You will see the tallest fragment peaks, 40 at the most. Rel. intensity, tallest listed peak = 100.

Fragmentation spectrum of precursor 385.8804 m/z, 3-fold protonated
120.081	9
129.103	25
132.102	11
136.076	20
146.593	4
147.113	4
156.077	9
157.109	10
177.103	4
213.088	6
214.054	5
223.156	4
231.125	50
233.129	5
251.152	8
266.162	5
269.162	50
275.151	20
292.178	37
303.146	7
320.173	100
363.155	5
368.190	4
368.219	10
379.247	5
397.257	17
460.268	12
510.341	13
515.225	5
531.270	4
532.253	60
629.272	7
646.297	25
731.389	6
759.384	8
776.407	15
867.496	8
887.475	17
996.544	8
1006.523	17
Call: RYPDNLKHL (prob. 99%)
PTMs: none
Theoretical neutral mass: 1154.6196 Da
Precursor mass error: -0.2 ppm
Matched intensity: 67%
Bond coverage: 6 of 8
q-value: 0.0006
Protein's organism: Homo sapiens
Observed mass: 1154.619 Da
Explained peaks: [(320.173, "b2+"), (532.253, "b4+"), (269.162, "y2+"), (292.178, "a2+"), (646.297, "b5+"), (136.076, "Y immonium"), (887.475, "b7+"), (397.257, "y3+"), (1006.523, "b8-H2O+"), (510.341, "y4+"), (132.102, "y1+"), (759.384, "b6+"), (251.152, "y2-H2O+"), (629.272, "b5-NH3+"), (303.146, "b2-NH3+"), (731.389, "a6+"), (213.088, "internal-PD"), (266.162, "internal-KH"), (515.225, "b4-NH3+"), (379.247, "y3-H2O+")]

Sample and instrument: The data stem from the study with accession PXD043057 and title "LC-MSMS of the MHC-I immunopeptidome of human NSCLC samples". Species of origin: Homo sapiens. Experimental condition: material: lung tumor tissue; clinical group: non-small cell lung carcinoma; extract: MHC class I immunoprecipitation (W6/32), eluted peptides. These are peptides measured without any protease digest. Mass spectrometer used: orbitrap.